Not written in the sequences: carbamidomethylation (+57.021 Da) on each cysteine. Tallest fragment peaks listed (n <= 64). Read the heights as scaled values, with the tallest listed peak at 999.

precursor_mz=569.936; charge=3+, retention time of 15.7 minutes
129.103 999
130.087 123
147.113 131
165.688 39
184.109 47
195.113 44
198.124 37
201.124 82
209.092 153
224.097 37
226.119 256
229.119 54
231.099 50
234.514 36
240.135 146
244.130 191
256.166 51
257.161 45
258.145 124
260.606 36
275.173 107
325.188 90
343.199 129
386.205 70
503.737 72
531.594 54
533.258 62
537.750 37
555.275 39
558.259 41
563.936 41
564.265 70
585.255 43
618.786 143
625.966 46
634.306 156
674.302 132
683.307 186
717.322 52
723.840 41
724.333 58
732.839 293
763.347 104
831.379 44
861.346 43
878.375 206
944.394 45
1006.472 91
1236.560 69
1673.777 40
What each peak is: y1-H2O at 129.103; y1-NH3 at 130.087; y1 at 147.113; VE-CO internal at 201.124; b2-H2O at 226.119; VE internal at 229.119; ET internal at 231.099; b2 at 244.130; y2-H2O at 257.161; y2-NH3 at 258.145; y2 at 275.173; b3-H2O at 325.188; b3 at 343.199; y3-H2O at 386.205; y8^2+ at 503.737; y13^3+ at 531.594; y4 at 533.258; b9^2+ at 537.750; b5-H2O at 555.275; prec-H2O^3+ at 563.936; prec-NH3^3+ at 564.265; y10^2+ at 618.786; y5 at 634.306; y11-H2O^2+ at 674.302; y11^2+ at 683.307; b12^2+ at 717.322; y12-H2O^2+ at 723.840; y12-NH3^2+ at 724.333; y12^2+ at 732.839; y6 at 763.347; y7-NH3 at 861.346; y7 at 878.375; y8 at 1006.472; y10 at 1236.560
Proposed sequence: DKVETEKDETEEQK (99%)
Formula: C69H114N18O32
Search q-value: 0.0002
Measured neutral mass: 1706.786 Da
Order not fixed by the main ion series: T5-E6

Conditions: The sample was taken from Trichoplusia ni. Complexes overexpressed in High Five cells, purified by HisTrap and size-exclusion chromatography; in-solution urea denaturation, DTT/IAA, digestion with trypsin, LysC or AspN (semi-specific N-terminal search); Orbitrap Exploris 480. Conditions of this sample: strain: High Five cells; material: purified recombinant human UBR4/KCMF1/CALM1 complex with copurified insect proteins; extract: HisTrap affinity and size-exclusion purification. The proteins underwent Asp-N digestion. Acquisition details: instrument Orbitrap Exploris 480, fragmentation HCD.